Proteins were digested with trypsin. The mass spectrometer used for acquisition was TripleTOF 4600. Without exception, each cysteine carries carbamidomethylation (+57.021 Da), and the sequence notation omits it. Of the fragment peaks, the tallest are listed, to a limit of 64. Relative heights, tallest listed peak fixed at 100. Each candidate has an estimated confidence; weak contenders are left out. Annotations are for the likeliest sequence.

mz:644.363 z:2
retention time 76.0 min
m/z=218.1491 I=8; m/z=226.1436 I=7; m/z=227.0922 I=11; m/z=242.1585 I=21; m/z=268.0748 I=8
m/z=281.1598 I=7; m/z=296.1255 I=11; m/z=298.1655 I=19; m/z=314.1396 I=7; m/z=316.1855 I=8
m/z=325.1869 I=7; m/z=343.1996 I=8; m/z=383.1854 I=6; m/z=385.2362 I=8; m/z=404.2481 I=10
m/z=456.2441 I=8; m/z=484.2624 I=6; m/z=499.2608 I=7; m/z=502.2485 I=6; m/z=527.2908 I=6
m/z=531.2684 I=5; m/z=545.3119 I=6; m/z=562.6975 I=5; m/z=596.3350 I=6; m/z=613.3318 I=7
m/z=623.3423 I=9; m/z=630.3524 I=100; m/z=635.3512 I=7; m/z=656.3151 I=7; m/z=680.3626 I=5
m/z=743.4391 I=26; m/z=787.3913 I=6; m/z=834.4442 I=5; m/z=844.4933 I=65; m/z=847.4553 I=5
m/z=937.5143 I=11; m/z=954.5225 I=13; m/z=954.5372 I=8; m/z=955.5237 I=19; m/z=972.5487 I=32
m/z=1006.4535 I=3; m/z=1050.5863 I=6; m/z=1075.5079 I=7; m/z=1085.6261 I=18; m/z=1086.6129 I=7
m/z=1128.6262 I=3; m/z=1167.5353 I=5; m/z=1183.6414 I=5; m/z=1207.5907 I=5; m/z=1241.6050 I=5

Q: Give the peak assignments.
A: 218.1491 [y2 +AK] | 404.2481 [y4 +SV] | 630.3524 [y6 +PE] | 743.4391 [y7 +L] | 844.4933 [y8 +T] | 972.5487 [y9 +Q] | 1085.6261 [y10 +L] | 316.1855 [b3 +TTL] | 613.3318 [y6-NH3] | 954.5225 [y9-H2O] | 955.5237 [y9-NH3] | 527.2908 [b5-H2O] | 635.3512 [p-H2O++] | 296.1255 [internal PES-H2O] | 314.1396 [internal PES] | 325.1869 [internal TLQ-H2O] | 343.1996 [internal TLQ]

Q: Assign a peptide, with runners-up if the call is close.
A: TTLQTLPESVAK (0.99)

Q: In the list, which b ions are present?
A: b3.

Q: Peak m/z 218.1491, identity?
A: The m/z 218.1491 peak is y2, meaning the last 2 residues (AK), charge 1+.

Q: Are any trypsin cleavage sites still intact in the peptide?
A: None were missed.